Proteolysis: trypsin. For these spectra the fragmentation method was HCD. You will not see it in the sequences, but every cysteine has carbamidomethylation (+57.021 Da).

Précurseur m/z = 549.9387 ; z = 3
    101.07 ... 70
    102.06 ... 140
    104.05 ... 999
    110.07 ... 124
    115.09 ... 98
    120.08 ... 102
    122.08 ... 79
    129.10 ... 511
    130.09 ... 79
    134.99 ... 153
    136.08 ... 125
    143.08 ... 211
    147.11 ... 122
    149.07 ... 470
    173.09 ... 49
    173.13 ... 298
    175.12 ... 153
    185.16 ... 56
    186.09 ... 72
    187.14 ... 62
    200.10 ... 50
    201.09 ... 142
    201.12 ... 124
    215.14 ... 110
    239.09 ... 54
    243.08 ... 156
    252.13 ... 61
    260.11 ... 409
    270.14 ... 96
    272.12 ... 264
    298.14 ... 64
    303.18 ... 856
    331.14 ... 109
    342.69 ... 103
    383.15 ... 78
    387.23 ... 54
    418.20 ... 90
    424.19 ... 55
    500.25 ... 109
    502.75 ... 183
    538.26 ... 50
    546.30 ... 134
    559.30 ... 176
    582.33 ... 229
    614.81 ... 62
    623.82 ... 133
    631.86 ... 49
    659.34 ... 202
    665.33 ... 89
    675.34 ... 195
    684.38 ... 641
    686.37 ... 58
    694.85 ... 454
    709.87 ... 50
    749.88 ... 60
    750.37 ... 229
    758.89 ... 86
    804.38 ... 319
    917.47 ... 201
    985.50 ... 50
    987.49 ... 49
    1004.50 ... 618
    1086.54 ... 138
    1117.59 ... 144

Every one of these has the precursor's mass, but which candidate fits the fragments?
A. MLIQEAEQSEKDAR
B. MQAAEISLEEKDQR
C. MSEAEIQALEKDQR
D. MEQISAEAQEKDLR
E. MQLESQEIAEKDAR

The answer is MQAAEISLEEKDQR, option B. Number of matched b and y ions: 2 for A, 17 for B, 6 for C, 2 for D and 4 for E.

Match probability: 99%
Peak labels: 101.07: immonium Q | 102.06: immonium E | 104.05: immonium M | 115.09: internal AA-CO | 143.08: internal AA | 173.09: internal AE-CO | 173.13: internal IS-CO | 175.12: y_1 | 200.10: internal QA | 201.09: internal AE | 201.12: internal IS | 243.08: b_2-NH3 | 260.11: b_2 | 272.12: internal AAE | 303.18: y_2 | 331.14: b_3 | 418.20: y_3 | 502.75: y_8++ | 546.30: y_4 | 559.30: y_9++ | 614.81: y_10-H2O++ | 623.82: y_10++ | 659.34: y_11++ | 675.34: y_5 | 694.85: y_12++ | 749.88: y_13-H2O++ | 750.37: y_13-NH3++ | 758.89: y_13++ | 804.38: y_6 | 917.47: y_7 | 1004.50: y_8 | 1117.59: y_9